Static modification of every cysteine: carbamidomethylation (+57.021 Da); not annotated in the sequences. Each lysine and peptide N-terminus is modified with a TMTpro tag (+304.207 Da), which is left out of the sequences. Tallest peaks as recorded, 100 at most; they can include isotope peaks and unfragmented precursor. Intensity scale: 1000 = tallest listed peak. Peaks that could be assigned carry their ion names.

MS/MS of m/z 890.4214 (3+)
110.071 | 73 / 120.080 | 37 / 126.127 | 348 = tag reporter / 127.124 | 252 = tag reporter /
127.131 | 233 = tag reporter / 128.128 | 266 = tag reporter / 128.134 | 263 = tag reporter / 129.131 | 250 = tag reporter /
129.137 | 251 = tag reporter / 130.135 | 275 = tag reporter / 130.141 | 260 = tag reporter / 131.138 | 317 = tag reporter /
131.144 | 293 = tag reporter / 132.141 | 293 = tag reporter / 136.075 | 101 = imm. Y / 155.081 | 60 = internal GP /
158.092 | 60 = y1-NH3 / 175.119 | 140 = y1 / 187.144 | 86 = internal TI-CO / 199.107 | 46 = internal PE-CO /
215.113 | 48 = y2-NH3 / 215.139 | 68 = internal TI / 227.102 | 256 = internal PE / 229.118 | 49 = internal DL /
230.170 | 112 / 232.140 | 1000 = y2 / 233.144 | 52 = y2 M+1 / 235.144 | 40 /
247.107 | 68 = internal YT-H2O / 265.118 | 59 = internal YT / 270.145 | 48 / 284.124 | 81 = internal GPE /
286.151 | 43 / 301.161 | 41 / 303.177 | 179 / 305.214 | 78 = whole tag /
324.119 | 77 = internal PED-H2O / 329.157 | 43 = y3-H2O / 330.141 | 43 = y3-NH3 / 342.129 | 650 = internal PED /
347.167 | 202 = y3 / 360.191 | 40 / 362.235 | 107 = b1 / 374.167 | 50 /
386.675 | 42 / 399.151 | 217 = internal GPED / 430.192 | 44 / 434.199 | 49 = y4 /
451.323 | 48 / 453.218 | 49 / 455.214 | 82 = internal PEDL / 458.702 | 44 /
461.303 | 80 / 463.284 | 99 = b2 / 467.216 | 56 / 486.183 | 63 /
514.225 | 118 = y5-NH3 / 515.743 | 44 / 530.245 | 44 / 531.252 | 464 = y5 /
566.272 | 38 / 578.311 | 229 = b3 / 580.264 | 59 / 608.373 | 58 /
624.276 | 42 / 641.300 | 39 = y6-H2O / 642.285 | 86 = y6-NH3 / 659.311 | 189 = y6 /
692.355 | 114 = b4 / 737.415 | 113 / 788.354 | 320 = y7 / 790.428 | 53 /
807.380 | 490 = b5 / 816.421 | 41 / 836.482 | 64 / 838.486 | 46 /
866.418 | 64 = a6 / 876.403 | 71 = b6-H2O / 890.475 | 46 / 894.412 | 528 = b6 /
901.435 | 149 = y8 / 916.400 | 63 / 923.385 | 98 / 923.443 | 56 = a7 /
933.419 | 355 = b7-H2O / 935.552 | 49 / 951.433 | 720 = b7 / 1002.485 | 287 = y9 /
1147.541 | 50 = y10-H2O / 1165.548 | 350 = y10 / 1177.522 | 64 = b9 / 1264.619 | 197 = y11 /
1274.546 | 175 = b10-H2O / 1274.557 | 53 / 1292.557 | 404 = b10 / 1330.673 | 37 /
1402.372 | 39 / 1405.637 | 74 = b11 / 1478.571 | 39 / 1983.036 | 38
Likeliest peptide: GTDNDSGPEDLVYTIEQPSN[+0.9840]GR (very strong, 99%)
Mods: deamidation on N20
Share of listed intensity explained: 85%
Bond coverage: 20 of 21
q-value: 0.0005
Source protein: Chondroitin sulfate proteoglycan 4 (Cspg4, Q8VHY0)

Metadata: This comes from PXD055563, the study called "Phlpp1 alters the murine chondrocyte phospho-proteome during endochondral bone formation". Species of origin: Mus musculus. Sample details: material: chondrocytes; extract: total protein (unenriched); fraction: 06. The digestion used trypsin. Mass spectrometer used: Orbitrap Fusion Lumos.